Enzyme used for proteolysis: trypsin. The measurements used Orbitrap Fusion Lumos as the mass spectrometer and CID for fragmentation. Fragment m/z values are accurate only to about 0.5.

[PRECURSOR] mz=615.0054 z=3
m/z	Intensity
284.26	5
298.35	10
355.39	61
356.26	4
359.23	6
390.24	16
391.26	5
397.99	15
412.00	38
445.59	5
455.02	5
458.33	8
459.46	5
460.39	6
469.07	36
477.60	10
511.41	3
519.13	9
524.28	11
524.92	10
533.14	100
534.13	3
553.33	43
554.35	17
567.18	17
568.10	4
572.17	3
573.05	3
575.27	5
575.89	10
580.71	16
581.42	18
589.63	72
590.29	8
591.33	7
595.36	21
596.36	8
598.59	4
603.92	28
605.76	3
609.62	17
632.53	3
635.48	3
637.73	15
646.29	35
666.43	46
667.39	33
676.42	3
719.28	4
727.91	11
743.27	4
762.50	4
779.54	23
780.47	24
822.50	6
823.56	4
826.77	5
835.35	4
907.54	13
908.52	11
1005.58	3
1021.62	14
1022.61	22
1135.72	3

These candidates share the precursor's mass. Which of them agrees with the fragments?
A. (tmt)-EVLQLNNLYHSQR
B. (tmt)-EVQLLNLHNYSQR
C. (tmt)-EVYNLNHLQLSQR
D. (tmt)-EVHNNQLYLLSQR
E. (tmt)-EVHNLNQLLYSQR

E: (tmt)-EVHNLNQLLYSQR.

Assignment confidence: near certain
Fragment ions: b7^2 = 533.14; b8^2 = 589.63; b4^2 = 355.39; y5 = 666.43; y4 = 553.33; b5^2 = 412.00; b6^2 = 469.07; b9^2 = 646.29; y6 = 779.54; b3 = 595.36; y4+i = 554.35; y3 = 390.24; y8 = 1021.62; y7 = 907.54; b7-NH3^2 or b7-H2O^2 = 524.28; b3^2 = 298.35; b2 = 458.33; b3+i = 596.36; b5 = 822.50; b1 = 359.23; y3+i = 391.26; b5+i = 823.56; y8^2 = 511.41